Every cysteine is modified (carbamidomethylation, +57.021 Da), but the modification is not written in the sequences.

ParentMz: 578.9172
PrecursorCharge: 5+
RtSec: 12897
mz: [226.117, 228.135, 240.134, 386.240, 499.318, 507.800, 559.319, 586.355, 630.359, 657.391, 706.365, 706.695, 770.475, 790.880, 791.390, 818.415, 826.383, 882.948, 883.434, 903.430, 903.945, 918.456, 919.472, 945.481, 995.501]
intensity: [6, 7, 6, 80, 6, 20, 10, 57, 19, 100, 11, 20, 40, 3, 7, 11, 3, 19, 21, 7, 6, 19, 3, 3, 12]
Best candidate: AIAEKIEAGKAYNFEEAATLLASLPAAK
Confidence: 0.90
Precursor error: +0.3 ppm | Intensity explained: 71% | Bonds covered: 8 of 27 | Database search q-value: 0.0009 | Protein's organism: Pseudomonas putida
Fragment ions: 240.134 is internal PAA; 386.240 is y(4); 499.318 is y(5); 586.355 is y(6); 657.391 is y(7); 770.475 is y(8); 818.415 is b(15) 2+; 882.948 is b(16) 2+; 918.456 is b(17) 2+; 945.481 is b(18)-NH3 2+; 995.501 is b(19)-H2O 2+

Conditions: Source organism: Pseudomonas putida KT2440. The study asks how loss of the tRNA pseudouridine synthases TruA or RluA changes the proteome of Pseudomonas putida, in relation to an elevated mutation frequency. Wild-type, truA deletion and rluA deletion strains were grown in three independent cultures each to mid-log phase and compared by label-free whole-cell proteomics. The sample was digested using trypsin. Spectra from LTQ Orbitrap XL.